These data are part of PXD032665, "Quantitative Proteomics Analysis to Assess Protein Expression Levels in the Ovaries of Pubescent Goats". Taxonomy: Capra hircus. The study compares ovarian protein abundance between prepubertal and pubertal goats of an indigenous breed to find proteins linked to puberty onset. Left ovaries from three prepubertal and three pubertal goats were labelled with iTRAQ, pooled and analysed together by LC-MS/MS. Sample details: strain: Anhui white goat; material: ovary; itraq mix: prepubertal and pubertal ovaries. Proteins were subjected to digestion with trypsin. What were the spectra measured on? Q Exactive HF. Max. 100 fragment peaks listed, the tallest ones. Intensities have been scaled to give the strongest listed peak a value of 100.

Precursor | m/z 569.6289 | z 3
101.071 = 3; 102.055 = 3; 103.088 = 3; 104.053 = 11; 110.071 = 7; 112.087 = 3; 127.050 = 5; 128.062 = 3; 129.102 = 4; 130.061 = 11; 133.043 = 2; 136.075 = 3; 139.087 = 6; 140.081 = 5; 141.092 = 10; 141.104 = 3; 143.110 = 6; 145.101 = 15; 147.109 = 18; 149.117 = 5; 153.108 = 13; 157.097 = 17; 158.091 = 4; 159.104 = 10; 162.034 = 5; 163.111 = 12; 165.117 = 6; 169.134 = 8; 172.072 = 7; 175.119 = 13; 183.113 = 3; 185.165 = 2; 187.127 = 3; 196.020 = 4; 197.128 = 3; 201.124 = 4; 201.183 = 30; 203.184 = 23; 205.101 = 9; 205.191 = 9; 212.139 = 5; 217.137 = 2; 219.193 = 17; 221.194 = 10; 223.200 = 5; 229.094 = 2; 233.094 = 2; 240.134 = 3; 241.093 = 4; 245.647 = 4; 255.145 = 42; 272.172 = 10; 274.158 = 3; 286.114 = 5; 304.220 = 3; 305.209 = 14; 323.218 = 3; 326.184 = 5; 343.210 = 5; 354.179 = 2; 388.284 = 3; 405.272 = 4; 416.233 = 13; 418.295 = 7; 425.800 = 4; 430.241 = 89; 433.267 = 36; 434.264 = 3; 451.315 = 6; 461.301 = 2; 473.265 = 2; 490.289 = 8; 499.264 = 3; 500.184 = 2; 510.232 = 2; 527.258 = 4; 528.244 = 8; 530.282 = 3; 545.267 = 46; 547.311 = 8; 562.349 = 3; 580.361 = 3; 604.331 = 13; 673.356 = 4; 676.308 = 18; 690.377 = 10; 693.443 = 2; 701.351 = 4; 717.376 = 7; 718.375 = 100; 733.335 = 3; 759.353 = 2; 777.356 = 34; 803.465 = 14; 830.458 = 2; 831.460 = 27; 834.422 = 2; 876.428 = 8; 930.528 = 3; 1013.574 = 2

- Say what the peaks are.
  immonium Q 101.07 | immonium M 104.05 | immonium R-NH3 112.09 | y1-NH3 158.09 | int(GN) 172.07 | y1 175.12 | int(VT-H2O) 183.11 | int(VT) 201.12 | int(TM-CO) 205.10 | int(GGN) 229.09 | int(TM) 233.09 | y2-NH3 255.15 | y2 272.17 | int(GGGN) 286.11 | y3-NH3 326.18 | y3 343.21 | a1 405.27 | y4 430.24 | b1 433.27 | b2-NH3 473.27 | b2 490.29 | y5-H2O 527.26 | y5-NH3 528.24 | b3-NH3 530.28 | y5 545.27 | b3 547.31 | b4 604.33 | y6 676.31 | b5-NH3 701.35 | b5 718.38 | y7-H2O 759.35 | y7 777.36 | a6 803.47 | b6 831.46 | y8 876.43 | b7 930.53 | b8-H2O 1013.57

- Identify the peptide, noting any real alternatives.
    (itraq8)-QGGGNLVTMN(deam)SAPR (99%)

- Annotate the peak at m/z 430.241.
  That peak, m/z 430.241, is y4: the last 4 residues (SAPR), charge 1+.

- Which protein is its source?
  Amine oxidase (LOC102170459, A0A452G0A7), residues 202 to 215.